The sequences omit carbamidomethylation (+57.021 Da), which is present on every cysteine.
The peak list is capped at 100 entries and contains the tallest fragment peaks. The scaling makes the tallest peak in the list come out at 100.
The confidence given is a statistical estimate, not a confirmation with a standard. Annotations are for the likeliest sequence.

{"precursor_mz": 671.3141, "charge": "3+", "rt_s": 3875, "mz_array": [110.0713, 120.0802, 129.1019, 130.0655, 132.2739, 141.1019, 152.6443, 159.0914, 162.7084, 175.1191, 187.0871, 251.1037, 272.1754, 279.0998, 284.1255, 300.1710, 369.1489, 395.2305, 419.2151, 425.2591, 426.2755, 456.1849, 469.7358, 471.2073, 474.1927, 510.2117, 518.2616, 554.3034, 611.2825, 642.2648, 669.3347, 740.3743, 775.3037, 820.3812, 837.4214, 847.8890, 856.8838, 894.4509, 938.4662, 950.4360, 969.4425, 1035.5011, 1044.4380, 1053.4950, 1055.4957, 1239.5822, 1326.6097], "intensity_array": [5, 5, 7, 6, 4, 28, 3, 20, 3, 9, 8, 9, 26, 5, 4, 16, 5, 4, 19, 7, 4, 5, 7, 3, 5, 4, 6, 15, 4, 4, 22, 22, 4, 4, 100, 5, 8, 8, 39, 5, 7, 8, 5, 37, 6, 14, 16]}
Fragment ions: 837.4214: y(7), 938.4662: y(8), 1053.4950: y(9), 272.1754: a(2), 669.3347: y(5), 740.3743: y(6), 159.0914: immonium W, 419.2151: y(7)²⁺, 1326.6097: y(11), 300.1710: b(2), 554.3034: y(4), 1239.5822: y(10), 175.1191: y(1), 856.8838: y(16)²⁺, 425.2591: y(3), 469.7358: y(8)²⁺, 110.0713: immonium H, 847.8890: y(16)-H2O²⁺, 611.2825: y(10)-H2O²⁺, 284.1255: int(PAD)
Possible sequences:
- LWGSGGQSWDTPADELHR, 0.99
Elemental formula: C88H126N26O29 | Mass error: +1.0 ppm | Share of listed intensity explained: 71% | Bond coverage: 11 of 17 | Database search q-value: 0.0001 | From protein: Spermatogenesis associated 2-like (Spata2L, A0ABK0M6R4) | Location: 269-286 | Protein's organism: Rattus norvegicus | Measured neutral mass: 2010.920 Da

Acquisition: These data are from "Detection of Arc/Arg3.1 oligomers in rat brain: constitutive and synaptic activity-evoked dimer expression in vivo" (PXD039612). The sample was obtained from Rattus norvegicus. The digest was prepared with trypsin. Acquired on Orbitrap Exploris 480 with HCD.